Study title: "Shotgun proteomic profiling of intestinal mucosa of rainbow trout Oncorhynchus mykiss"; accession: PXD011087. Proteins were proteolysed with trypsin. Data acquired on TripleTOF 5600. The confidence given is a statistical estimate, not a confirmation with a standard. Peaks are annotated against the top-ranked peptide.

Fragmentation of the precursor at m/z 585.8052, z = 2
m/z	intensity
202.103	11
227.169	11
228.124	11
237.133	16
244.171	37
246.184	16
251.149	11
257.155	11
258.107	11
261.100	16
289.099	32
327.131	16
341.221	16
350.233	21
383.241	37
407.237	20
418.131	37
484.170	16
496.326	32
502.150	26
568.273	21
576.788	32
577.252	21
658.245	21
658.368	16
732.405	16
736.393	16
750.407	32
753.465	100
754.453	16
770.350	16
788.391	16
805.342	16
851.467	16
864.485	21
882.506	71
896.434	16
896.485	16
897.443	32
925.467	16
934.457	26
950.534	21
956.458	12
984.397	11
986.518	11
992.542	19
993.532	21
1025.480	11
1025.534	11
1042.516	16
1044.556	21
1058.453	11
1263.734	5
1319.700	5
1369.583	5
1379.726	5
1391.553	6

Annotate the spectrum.
246.184 is y2 +VK, 383.241 is y3 +H, 496.326 is y4 +I, 753.465 is y7 +TGV, 882.506 is y8 +E, 289.099 is b2 +C(cam)Q, 993.532 is y9-17, 770.350 is b7-18, 261.100 is a2, 237.133 is int. HV, 251.149 is int. IH, 258.107 is int. QE

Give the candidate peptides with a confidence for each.
C(cam)QETGVIHVK
ID confidence: 90%